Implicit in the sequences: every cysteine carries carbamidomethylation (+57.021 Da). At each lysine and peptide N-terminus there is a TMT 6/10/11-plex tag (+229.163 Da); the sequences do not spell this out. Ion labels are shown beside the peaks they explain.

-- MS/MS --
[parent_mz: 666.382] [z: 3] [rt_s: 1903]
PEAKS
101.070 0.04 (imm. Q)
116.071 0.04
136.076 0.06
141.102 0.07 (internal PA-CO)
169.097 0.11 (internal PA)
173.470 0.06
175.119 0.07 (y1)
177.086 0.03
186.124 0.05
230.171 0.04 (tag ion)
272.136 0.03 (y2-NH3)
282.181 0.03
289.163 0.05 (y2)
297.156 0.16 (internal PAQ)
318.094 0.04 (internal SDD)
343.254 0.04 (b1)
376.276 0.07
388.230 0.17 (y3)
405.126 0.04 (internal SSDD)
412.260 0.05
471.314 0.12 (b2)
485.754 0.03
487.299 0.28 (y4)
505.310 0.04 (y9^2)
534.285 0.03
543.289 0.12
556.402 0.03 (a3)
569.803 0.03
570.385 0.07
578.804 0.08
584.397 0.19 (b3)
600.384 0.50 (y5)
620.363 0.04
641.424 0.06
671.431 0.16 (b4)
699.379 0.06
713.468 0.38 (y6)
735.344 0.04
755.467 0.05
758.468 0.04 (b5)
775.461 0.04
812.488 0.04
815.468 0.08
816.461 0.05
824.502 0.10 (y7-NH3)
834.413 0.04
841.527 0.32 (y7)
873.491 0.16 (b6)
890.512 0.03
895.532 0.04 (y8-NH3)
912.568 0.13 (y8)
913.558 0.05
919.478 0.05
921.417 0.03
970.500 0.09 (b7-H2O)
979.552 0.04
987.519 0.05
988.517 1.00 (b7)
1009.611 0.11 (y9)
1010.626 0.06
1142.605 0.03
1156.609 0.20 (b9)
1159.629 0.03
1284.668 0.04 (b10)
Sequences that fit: {"LQLSSDDPAQLLVVNR": "99%"}
Mods: only the fixed ones
Chemical formula: C84[13C]4H150N23[15N]O28
Intensity explained: 75%
Backbone bonds with an ion: 15 of 15
Observed mass: 1996.124 Da
Order not fixed by the main ion series: none

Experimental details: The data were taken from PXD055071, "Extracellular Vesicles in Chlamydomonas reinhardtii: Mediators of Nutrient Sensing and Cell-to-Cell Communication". The sample was prepared from Chlamydomonas reinhardtii. The sample: material: extracellular vesicles from culture medium. enzyme=trypsin. The spectra come from Orbitrap Fusion, and fragmentation was by HCD.